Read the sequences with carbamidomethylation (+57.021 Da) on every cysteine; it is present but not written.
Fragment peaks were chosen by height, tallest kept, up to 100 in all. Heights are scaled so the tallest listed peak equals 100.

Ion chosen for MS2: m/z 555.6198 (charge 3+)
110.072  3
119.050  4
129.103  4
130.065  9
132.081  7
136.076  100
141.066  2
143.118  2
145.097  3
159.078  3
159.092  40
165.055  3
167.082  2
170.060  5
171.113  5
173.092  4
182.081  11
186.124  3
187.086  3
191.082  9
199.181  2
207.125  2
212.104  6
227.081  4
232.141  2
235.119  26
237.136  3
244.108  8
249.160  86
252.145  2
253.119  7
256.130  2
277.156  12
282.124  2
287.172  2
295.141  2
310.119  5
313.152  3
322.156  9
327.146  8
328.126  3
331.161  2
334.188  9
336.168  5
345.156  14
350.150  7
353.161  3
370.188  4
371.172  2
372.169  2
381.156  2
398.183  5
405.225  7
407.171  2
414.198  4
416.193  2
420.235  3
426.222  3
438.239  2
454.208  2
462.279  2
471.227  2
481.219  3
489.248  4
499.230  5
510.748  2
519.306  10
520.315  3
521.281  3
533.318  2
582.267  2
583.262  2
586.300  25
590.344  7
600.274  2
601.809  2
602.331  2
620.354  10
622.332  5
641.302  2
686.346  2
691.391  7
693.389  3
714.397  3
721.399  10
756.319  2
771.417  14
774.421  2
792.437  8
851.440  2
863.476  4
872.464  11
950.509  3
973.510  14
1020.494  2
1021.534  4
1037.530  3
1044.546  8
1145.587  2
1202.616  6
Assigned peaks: 182.08 y(1); 253.12 y(2); 489.25 y(4); 586.30 y(5); 714.40 y(6); 771.42 y(7); 872.46 y(8); 973.51 y(9); 1044.55 y(10); 1145.59 y(11); 1202.62 y(12); 601.81 y(12)^2; 277.16 b(2); 686.35 y(13)-17^2; 249.16 a(2); 141.07 int. GT-18; 143.12 int. VA-28; 145.10 int. TA-28; 159.08 int. GT; 171.11 int. VA; 173.09 int. TA; 186.12 int. GK; 207.13 int. PH-28; 235.12 int. PH; 237.14 int. HV; 244.11 int. WG; 287.17 int. TGK; 322.16 int. YW-28; 327.15 int. WGT-18; 331.16 int. GTAT; 334.19 int. PHV; 345.16 int. WGT; 350.15 int. YW; 405.23 int. PHVA; 407.17 int. YWG; 416.19 int. WGTA; 420.24 int. GKPH; 110.07 Imm-H; 136.08 Imm-Y; 159.09 Imm-W
Matches:
  IYWGTATTGKPHVAY (0.99)
PTMs: none; Calculated monoisotopic mass: 1663.8358 Da; Source protein: Tyrosine--tRNA ligase, cytoplasmic (YARS1, P54577); Protein's organism: Homo sapiens; Precursor neutral mass: 1663.838 Da; Stretches of unproven order: I1-Y2, H12-V13

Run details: Sample source (organism): Homo sapiens. Fragmented by HCD.